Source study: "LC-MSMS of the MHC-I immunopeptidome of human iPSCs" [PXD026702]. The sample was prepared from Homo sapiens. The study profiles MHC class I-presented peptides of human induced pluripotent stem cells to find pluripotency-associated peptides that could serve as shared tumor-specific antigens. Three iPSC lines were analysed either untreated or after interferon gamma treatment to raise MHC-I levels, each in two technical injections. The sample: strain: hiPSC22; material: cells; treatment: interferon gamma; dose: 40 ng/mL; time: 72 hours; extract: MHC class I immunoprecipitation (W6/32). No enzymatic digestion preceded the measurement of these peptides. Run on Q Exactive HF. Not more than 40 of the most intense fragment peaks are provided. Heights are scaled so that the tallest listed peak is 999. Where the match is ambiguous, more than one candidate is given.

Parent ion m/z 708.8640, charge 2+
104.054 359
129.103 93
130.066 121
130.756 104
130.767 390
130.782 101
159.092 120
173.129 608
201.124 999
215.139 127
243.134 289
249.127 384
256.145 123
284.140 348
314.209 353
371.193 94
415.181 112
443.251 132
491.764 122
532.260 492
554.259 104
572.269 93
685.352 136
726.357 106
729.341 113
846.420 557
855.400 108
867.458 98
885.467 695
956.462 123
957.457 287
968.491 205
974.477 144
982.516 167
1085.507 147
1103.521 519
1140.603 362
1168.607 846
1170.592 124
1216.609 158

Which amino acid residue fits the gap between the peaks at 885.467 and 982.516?
The separation is 97.049, consistent with proline (P) at residue mass 97.053.

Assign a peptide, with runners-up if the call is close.
SLLEQGKEPWMV
Conf.: 0.99
Other contenders: none

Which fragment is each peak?
- imm M, 104.054
- imm W, 159.092
- a2, 173.129
- b2, 201.124
- internal-LE-CO, 215.139
- internal-LE, 243.134
- y2, 249.127
- internal-PW-CO, 256.145
- internal-PW, 284.140
- b3, 314.209
- internal-LEQ, 371.193
- internal-PWM, 415.181
- b4, 443.251
- b9++, 491.764
- y4, 532.260
- y7, 846.420
- b8-H2O, 867.458
- b8, 885.467
- y8-H2O, 956.462
- y8-NH3, 957.457
- y8, 974.477
- b9, 982.516
- y9-H2O, 1085.507
- y9, 1103.521
- a10, 1140.603
- b10, 1168.607
- y10, 1216.609